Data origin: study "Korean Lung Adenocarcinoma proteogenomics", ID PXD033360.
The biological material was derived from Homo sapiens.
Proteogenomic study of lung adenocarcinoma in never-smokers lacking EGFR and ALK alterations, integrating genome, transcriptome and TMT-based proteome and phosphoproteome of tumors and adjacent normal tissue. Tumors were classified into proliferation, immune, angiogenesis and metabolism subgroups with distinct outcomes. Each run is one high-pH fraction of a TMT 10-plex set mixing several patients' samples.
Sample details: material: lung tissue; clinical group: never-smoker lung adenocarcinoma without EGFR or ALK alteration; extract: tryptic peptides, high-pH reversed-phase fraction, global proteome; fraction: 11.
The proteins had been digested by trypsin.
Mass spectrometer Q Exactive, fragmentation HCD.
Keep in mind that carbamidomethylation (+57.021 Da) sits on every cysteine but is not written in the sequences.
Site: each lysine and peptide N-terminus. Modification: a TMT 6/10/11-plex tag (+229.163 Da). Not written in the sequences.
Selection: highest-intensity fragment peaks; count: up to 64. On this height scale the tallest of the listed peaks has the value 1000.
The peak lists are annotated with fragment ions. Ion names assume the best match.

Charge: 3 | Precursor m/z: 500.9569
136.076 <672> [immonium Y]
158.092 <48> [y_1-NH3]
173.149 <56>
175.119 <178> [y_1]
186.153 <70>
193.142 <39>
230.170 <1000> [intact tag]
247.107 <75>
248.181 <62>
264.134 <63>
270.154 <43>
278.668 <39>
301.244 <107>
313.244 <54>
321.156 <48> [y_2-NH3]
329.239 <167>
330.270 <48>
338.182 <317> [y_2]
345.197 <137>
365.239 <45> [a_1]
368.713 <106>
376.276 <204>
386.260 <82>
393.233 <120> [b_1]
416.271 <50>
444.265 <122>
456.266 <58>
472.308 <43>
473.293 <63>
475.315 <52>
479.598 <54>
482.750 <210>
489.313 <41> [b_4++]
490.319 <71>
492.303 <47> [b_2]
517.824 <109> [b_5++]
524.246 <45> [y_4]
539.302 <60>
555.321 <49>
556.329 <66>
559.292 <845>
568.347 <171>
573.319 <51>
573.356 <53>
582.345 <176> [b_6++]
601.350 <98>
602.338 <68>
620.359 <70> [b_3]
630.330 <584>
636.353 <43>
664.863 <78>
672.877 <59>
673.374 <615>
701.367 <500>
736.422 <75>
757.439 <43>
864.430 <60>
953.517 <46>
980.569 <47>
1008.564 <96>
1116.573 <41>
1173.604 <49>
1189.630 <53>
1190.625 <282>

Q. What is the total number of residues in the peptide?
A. It has 8 residues.

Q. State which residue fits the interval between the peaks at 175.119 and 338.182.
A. The gap equals 163.063 and corresponds to tyrosine (Y), which has a residue mass of 163.063.

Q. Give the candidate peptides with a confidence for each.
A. YVQKGEYR, secure, 99%

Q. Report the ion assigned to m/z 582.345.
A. The signal at m/z 582.345 corresponds to b_6++, namely the first 6 residues (YVQKGE), charge 2+.

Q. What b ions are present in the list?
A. b1, b2, b3, b4, b5 and b6.